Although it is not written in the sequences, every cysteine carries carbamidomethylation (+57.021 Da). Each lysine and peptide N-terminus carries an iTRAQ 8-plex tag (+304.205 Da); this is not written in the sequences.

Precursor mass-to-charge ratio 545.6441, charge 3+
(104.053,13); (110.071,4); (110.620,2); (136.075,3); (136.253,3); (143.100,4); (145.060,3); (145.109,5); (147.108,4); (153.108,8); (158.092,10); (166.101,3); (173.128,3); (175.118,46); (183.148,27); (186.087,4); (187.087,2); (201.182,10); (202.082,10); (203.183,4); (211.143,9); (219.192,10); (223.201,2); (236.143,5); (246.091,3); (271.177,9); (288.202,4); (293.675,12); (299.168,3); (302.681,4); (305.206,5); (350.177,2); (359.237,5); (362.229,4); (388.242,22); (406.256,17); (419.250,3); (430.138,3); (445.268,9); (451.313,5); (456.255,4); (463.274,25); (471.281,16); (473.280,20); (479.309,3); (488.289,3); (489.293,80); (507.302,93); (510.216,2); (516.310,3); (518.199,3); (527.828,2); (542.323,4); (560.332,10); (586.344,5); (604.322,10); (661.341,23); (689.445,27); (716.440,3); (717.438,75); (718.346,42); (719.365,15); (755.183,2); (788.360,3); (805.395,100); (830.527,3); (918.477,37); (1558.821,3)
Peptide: TTPIISGGMNALR (50%); alternatively TTPLISGGMNALR (50%)
The I/L forms fit the peaks equally well.
Neutral mass: 1633.910 Da
Interpreted peaks under the best match: {"Imm-M": 104.05, "int SG": 145.06, "y1-NH3": 158.09, "y1": 175.12, "int PI-CO": 183.15, "int NA": 186.09, "int SGG": 202.08, "int PI": 211.14, "int MN": 246.09, "y2-NH3": 271.18, "y2": 288.20, "int NAL": 299.17, "y3": 359.24, "b1": 406.26, "y4-NH3": 456.26, "y4": 473.28, "a2": 479.31, "b2-H2O": 489.29, "b2": 507.30, "b3-H2O": 586.34, "y5": 604.32, "y6": 661.34, "a4": 689.45, "b4": 717.44, "y8-NH3": 788.36, "y8": 805.40, "b5": 830.53, "y9": 918.48}

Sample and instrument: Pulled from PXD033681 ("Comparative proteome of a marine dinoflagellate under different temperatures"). The biological source of the sample is Prorocentrum donghaiense. Experimental condition: material: cells; medium: K medium in filtered seawater (30 psu); itraq mix: 19, 22, 25 and 28 °C, two biological replicates each. Protein digestion was performed with trypsin. Spectra from Q Exactive, fragmentation method HCD.